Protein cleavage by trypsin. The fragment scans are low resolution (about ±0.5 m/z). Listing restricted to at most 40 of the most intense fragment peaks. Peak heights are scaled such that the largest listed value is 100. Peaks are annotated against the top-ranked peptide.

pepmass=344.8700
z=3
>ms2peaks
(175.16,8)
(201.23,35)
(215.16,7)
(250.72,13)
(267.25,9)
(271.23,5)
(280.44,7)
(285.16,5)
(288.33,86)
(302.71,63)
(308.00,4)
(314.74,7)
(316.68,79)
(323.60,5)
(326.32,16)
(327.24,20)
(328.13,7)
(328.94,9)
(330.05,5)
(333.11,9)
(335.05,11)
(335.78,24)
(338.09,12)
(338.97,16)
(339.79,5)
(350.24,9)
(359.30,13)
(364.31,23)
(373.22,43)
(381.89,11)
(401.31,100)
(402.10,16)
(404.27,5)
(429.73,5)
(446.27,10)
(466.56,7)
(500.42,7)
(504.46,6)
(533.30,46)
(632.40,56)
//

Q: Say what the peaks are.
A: y1+ +R = 175.16, y2+ +L = 288.33, y3+ +I = 401.31, y3++ = 201.23, y4+ +V = 500.42, y4++ = 250.72, y6++ +FD = 381.89, b4+ = 533.30, b4++ = 267.25, b5+ +V = 632.40, b5++ = 316.68, b6++ +I = 373.22, b7++ +L = 429.73, b6-H2O++ = 364.31, precursor-H2O+++ = 338.97

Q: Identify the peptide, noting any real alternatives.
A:
- NRFDVILR (prob. 99%)